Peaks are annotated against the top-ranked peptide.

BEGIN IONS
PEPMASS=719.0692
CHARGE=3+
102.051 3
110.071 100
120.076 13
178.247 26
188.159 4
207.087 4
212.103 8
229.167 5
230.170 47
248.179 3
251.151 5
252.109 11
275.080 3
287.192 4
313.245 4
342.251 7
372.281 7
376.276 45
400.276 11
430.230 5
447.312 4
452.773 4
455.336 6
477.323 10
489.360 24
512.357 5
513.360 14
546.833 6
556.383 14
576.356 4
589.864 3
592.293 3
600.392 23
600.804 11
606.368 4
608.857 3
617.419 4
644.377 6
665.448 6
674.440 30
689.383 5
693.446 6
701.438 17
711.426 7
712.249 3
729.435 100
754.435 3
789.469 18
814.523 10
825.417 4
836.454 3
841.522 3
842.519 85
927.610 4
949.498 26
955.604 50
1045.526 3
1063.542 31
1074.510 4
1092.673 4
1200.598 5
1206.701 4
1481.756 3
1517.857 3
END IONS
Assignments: y1+ +K(tmt) (376.28); y2+ +L (489.36); y3+ +Q (617.42); y4+ +G (674.44); y5+ +D (789.47); y6+ +C(cam) (949.50); y7+ +N (1063.54); y8+ +H (1200.60); y8++ (600.80); b1+ +(tmt)-G (287.19); b2+ +L (400.28); b3+ +L (513.36); b4+ +S (600.39); b5+ +E (729.44); b6+ +L (842.52); b7+ +L (955.60); b8++ +H (546.83); b9+ +N (1206.70); b11+ +C(cam)D (1481.76); y7-H2O+ (1045.53); y8-NH3++ (592.29); b5-H2O+ (711.43); b13-NH3++ (825.42); a2+ (372.28); a5+ (701.44); a6+ (814.52); a7+ (927.61); int. LH (251.15); int. HN (252.11); int. NC(cam) (275.08); imm H (110.07); tag ion (230.17)
Candidates, best first:
#1 (tmt)-GLLSELLHNC(cam)DGQLK(tmt) (99%)
Mods: a TMT 6/10/11-plex tag on the N-terminus, carbamidomethylation on C10 and a TMT 6/10/11-plex tag on K15 | Mass error: -0.7 ppm | Matched intensity: 79% | Source protein: Replication factor C subunit 3 (RFC3, P40938) | Position in protein: 294-308 | Order not fixed by the main ion series: none

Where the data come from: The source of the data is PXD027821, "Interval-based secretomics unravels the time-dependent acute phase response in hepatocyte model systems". The sample was sourced from Homo sapiens. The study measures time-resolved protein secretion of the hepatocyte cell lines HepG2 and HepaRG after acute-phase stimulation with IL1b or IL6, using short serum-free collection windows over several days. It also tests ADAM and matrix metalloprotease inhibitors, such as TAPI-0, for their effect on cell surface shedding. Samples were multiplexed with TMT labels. Sample details: material: secretome (cell culture supernatant). Proteolysis: trypsin. The measurements were made on Q Exactive.